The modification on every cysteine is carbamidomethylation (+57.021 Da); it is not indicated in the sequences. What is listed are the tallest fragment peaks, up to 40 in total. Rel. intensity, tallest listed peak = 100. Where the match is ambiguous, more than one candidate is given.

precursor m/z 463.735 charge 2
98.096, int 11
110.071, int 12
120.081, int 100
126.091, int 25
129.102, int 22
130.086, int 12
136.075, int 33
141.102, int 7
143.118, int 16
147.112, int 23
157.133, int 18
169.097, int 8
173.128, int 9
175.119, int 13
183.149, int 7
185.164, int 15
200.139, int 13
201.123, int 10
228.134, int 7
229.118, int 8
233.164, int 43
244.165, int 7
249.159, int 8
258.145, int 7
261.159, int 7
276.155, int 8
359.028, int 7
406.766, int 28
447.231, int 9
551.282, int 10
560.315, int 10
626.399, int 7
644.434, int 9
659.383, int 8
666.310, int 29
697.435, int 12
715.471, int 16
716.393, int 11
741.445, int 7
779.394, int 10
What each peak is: y1 +K 147.112, y2 +E 276.155, y4 +FQ 551.282, y5 +D 666.310, y6 +L 779.394, b2 +FL 261.159, y1-H2O 129.102, y1-NH3 130.086, y2-H2O 258.145, a2 233.164, imm. F 120.081
Putative peptide: FLDFQEK
How sure: 0.99
Molecular formula: C44H63N9O13
Calculated mass: 925.4545 Da
Matched intensity: 44%
Bonds covered: 5 of 6
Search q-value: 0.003
Measured neutral mass: 925.455 Da
Stretches of unproven order: F4-Q5

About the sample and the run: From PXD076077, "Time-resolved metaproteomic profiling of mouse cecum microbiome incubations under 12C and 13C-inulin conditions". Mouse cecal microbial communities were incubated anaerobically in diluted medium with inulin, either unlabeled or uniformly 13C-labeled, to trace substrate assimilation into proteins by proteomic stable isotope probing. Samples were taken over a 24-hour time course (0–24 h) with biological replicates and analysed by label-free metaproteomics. Protein cleavage by trypsin. The measurements used Orbitrap Fusion as the mass spectrometer and HCD for fragmentation.